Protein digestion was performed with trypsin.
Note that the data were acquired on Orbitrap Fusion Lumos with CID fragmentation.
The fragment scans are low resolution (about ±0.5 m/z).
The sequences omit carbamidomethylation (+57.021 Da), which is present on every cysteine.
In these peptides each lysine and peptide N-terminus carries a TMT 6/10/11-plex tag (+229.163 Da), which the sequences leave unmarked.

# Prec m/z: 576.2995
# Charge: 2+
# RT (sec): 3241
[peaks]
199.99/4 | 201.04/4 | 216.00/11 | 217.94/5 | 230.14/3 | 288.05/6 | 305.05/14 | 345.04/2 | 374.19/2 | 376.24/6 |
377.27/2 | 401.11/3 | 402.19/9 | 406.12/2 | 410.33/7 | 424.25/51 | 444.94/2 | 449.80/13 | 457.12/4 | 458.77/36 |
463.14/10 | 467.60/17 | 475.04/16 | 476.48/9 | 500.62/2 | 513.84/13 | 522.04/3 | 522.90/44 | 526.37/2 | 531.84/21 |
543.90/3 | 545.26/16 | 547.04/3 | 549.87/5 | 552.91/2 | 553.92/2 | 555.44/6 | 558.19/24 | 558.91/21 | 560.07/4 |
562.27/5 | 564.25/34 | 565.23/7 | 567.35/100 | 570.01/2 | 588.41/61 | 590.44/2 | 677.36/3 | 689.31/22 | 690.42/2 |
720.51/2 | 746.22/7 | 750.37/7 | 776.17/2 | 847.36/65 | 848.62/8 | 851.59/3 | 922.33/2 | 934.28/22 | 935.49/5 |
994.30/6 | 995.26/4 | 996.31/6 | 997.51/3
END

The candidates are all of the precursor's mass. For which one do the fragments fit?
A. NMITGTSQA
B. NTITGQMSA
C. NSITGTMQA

A, which is NMITGTSQA. b and y ions that find a matching peak: 12 for A, 2 for B and 4 for C.

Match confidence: 99%
Fragment assignments: 199.99 (y2-H2O) | 201.04 (y2-NH3) | 217.94 (y2) | 288.05 (y3-NH3) | 305.05 (y3) | 406.12 (y4) | 457.12 (b2-H2O) | 463.14 (y5) | 475.04 (b2) | 564.25 (y6) | 565.23 (y6 isotope) | 567.35 (p-H2O²⁺) | 588.41 (b3) | 677.36 (y7) | 689.31 (b4) | 690.42 (b4 isotope) | 746.22 (b5) | 847.36 (b6) | 934.28 (b7)